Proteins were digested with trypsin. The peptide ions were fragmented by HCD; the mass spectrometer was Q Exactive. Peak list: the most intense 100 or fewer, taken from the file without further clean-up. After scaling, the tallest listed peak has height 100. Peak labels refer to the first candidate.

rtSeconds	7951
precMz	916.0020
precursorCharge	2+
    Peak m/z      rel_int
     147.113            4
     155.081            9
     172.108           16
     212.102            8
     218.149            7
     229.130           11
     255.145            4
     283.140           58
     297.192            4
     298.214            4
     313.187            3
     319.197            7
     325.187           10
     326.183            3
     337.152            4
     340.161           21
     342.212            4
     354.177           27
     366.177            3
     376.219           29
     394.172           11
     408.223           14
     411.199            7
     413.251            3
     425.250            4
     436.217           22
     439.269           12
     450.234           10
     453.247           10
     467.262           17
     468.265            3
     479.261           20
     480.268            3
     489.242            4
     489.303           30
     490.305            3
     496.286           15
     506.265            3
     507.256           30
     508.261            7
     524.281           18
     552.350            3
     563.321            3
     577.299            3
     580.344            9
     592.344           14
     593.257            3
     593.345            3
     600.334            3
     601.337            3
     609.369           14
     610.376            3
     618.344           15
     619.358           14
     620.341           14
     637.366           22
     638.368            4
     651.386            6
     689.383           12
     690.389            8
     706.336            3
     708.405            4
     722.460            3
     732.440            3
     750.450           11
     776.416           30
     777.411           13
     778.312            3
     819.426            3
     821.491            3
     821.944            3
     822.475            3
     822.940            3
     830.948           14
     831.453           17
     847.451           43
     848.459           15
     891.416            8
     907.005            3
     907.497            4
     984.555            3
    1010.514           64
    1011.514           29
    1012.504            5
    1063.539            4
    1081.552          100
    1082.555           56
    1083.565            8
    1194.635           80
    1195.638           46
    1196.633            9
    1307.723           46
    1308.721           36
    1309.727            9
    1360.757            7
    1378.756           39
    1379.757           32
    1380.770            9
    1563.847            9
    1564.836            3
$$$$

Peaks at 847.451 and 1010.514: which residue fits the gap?
It works out to 163.063, which fits tyrosine (Y) (residue mass 163.063).

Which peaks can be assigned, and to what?
147.113 [y1]; 218.149 [y2]; 319.197 [y3]; 376.219 [y4]; 489.303 [y5]; 618.344 [y6]; 689.383 [y7]; 776.416 [y8]; 847.451 [y9]; 1010.514 [y10]; 1081.552 [y11]; 1194.635 [y12]; 1307.723 [y13]; 1378.756 [y14]; 1563.847 [y16]; 830.948 [y17^2+]; 325.187 [b4]; 453.247 [b5]; 524.281 [b6]; 637.366 [b7]; 750.450 [b8]; 821.491 [b9]; 984.555 [b10]; 600.334 [y6-H2O]; 1063.539 [y11-H2O]; 1360.757 [y14-H2O]; 821.944 [y17-H2O^2+]; 436.217 [b5-NH3]; 507.256 [b6-NH3]; 619.358 [b7-H2O]; 620.341 [b7-NH3]; 732.440 [b8-H2O]; 297.192 [a4]; 425.250 [a5]; 496.286 [a6]; 609.369 [a7]; 722.460 [a8]; 155.081 [internal GP]; 212.102 [internal GPG]; 283.140 [internal PGQ]; 298.214 [internal ALL]; 313.187 [internal QAL]; 340.161 [internal GPGQ]; 354.177 [internal PGQA]; 467.262 [internal PGQAL]; 580.344 [internal PGQALL]; 468.265 [internal PGQAL 13C]; 490.305 [y5 13C]; 508.261 [b6-NH3 13C]; 610.376 [a7 13C]; 638.368 [b7 13C]; 690.389 [y7 13C]; 831.453 [y17^2+ 13C]; 848.459 [y9 13C]; 1011.514 [y10 13C]; 1082.555 [y11 13C]; 1083.565 [y11 13C2]; 1195.638 [y12 13C]; 1196.633 [y12 13C2]; 1308.721 [y13 13C]; 1309.727 [y13 13C2]; 1379.757 [y14 13C]; 1380.770 [y14 13C2]

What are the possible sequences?
LGPGQALLAYASAELGTAK (prob. 0.99)

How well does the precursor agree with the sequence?
Referenced to the computed m/z of 916.0016, the error is +0.4 ppm.